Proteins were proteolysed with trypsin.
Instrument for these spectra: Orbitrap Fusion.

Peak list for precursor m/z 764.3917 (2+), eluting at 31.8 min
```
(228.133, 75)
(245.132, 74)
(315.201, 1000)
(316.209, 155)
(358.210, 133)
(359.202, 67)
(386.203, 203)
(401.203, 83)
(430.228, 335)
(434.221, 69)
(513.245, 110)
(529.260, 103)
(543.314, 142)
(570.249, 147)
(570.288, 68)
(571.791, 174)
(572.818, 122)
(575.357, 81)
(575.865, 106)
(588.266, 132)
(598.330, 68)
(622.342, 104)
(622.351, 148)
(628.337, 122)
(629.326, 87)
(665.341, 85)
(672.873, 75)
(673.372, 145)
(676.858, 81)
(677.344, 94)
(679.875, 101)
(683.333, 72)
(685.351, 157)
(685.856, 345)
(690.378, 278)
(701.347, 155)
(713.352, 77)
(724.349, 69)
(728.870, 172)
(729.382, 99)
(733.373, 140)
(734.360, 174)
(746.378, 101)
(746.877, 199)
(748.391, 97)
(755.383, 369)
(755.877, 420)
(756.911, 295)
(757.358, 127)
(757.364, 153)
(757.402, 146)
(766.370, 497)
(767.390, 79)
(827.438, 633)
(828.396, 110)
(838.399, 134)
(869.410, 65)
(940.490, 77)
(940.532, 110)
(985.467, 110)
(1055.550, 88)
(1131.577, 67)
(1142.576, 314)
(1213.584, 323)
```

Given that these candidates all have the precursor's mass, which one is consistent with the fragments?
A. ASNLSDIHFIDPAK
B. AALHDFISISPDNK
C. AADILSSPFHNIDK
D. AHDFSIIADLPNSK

Answer: A (ASNLSDIHFIDPAK). Matching b and y ions: 18 for A, 2 for B, 2 for C and 1 for D.

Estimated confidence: 0.99
Marked peaks:
- 315.201: y3
- 430.228: y4
- 543.314: y5
- 690.378: y6
- 827.438: y7
- 940.532: y8
- 1055.550: y9
- 1142.576: y10
- 571.791: y10^2+
- 628.337: y11^2+
- 685.351: y12^2+
- 728.870: y13^2+
- 386.203: b4
- 588.266: b6
- 701.347: b7
- 838.399: b8
- 985.467: b9
- 1213.584: b11
- 570.249: b6-H2O
- 683.333: b7-H2O
- 358.210: a4
- 755.383: precursor-H2O^2+
- 755.877: precursor-NH3^2+
- 228.133: internal NL
- 513.245: internal DIHF